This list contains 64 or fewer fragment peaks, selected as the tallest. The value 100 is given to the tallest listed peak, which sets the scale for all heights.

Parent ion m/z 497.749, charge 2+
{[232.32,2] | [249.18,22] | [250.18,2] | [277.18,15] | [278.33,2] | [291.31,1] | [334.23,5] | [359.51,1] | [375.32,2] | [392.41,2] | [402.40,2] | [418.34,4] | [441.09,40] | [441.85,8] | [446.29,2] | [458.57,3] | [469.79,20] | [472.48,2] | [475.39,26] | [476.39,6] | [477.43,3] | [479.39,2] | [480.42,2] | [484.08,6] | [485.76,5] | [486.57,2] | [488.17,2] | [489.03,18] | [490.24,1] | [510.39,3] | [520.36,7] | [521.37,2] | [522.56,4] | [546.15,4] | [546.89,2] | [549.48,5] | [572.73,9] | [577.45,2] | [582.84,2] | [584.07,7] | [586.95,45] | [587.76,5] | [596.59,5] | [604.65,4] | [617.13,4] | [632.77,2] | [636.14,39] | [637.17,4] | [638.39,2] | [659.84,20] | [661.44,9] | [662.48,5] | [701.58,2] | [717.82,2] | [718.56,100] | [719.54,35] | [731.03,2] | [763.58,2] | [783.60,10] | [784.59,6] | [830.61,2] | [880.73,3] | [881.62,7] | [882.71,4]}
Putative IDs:
  LYGWGWGR | 99%
Molecular formula: C49H63N13O10
Monoisotopic mass: 993.4821 Da
Share of listed intensity explained: 53%
Backbone bonds with an ion: 6 of 7
Order not fixed by the main ion series: G7-R8
Matched peaks:
- y6, 718.56
- y7^2, 441.09
- y6 isotope, 719.54
- y4, 475.39
- a2, 249.18
- parent-H2O^2, 489.03
- b2, 277.18
- y5, 661.44
- y7, 881.62
- b4, 520.36
- y4 isotope, 476.39
- b3, 334.23
- y3, 418.34
- y7 isotope, 882.71
- b4 isotope, 521.37
- b6, 763.58

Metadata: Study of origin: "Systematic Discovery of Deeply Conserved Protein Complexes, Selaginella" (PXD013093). The sample under study is from Selaginella moellendorffii. Recorded for this sample: run type: fraction series; material: green tissue; extract: native protein extract, size exclusion chromatography; fraction: SEC fraction 20. Protease for the digest: trypsin. Instrument | Orbitrap Fusion Lumos. Expect fragment mass errors of up to 0.5 m/z.